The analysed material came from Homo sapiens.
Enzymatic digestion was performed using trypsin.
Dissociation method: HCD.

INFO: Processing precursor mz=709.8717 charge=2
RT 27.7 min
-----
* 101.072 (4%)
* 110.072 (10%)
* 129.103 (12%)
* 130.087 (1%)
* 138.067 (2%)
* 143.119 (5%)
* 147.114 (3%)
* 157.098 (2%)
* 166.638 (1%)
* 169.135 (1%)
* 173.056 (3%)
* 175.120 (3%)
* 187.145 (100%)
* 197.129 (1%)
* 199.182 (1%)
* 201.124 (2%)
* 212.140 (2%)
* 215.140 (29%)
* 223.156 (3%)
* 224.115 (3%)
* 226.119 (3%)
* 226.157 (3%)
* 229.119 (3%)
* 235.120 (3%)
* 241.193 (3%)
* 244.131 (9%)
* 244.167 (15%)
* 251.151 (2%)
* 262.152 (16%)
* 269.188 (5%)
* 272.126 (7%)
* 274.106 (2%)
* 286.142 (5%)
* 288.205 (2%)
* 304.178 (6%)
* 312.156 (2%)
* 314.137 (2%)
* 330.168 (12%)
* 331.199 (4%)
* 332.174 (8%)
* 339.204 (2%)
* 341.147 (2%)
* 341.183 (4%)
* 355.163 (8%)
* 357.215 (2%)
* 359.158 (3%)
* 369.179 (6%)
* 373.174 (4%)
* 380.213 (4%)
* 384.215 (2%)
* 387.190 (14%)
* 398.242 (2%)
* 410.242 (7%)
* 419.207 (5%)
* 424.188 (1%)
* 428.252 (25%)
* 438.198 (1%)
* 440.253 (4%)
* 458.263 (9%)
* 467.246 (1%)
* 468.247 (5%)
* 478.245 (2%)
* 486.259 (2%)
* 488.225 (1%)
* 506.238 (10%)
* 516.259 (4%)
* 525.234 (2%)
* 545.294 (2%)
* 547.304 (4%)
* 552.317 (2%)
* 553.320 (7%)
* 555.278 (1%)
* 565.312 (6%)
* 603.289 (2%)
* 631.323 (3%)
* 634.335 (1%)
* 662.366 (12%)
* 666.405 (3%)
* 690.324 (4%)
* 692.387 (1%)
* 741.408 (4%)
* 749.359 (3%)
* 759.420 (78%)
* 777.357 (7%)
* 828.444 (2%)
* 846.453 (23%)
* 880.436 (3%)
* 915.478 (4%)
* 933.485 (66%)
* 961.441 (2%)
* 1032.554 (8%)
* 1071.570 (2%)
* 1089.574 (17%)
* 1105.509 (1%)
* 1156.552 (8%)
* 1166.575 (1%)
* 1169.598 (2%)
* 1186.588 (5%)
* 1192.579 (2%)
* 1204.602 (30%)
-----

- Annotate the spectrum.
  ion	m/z
y1+ +K	147.114
y2+ +P	244.167
y3+ +S	331.199
y4+ +P	428.252
y5+ +H	565.312
y6+ +P	662.366
y7+ +P	759.420
y7++	380.213
y8+ +S	846.453
y9+ +S	933.485
y9++	467.246
y10+ +V	1032.554
y11+ +G	1089.574
y11++	545.294
y12+ +N(deam)	1204.602
b2+ +TL	215.140
b3+ +N(deam)	330.168
b4+ +G	387.190
b5+ +V	486.259
y1-H2O+	129.103
y1-NH3+	130.087
y2-H2O+	226.157
y4-H2O+	410.242
y5-H2O+	547.304
y7-H2O+	741.408
y8-H2O+	828.444
y9-H2O+	915.478
y11-H2O+	1071.570
y12-H2O+	1186.588
b2-H2O+	197.129
b3-H2O+	312.156
b4-H2O+	369.179
b5-H2O+	468.247
b6-H2O+	555.278
a2+	187.145
a5+	458.263
internal-GV	157.098
internal-N(deam)G	173.056
internal-LN(deam)-CO	201.124
internal-GVS-H2O	226.119
internal-LN(deam)	229.119
internal-PH	235.120
internal-GVS	244.131
internal-N(deam)GV	272.126
internal-LN(deam)G	286.142
internal-PPH	332.174
internal-N(deam)GVS	359.158
internal-SPPH	419.207
internal-PPHPS	516.259
immonium H	110.072

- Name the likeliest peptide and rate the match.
  TLN(deam)GVSSPPHPSPK 0.99

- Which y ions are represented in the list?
  y1, y2, y3, y4, y5, y6, y7, y8, y9, y10, y11 and y12.

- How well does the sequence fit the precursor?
  We calculate m/z 709.8673, so the error is +6.1 ppm.

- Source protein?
  Protein phosphatase 1 regulatory subunit 12C (PPP1R12C, Q9BZL4), residues 393 to 406.